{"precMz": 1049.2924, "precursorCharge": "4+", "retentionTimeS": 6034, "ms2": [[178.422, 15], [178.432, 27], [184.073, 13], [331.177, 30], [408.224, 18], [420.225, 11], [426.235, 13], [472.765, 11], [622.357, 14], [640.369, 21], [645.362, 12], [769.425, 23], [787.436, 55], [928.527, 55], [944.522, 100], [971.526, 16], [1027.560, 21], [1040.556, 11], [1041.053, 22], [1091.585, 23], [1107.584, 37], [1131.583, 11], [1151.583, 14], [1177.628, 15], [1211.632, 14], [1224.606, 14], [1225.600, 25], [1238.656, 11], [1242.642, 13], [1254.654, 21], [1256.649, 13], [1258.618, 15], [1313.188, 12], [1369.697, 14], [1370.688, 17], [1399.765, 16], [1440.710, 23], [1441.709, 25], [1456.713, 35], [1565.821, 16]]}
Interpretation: AAPSVTLFPPSSEELQANKATLVC(+57.02)LISDFYPGAVTVAW(+15.99)K
Estimated probability: 40%
Other candidates: something unlisted [60%]
Annotation:
* 331.18 = y2-H2O
* 408.22 = b5-H2O
* 420.23 = y3
* 426.24 = b5
* 472.77 = y9²⁺
* 622.36 = b7-H2O
* 640.37 = b7
* 645.36 = int. PSVTLF
* 769.43 = b8-H2O
* 787.44 = b8
* 944.52 = y9
* 1107.58 = y10
* 1254.65 = y11
* 1256.65 = b24²⁺
* 1313.19 = b25²⁺
* 1456.71 = y13

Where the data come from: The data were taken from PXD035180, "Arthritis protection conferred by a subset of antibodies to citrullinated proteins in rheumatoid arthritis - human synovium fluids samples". Derived from Homo sapiens. Experimental condition: material: synovial fluid, immunoprecipitated; clinical group: rheumatoid arthritis. Proteins were subjected to digestion with trypsin. Instrument = Orbitrap Fusion Lumos; fragmentation = HCD.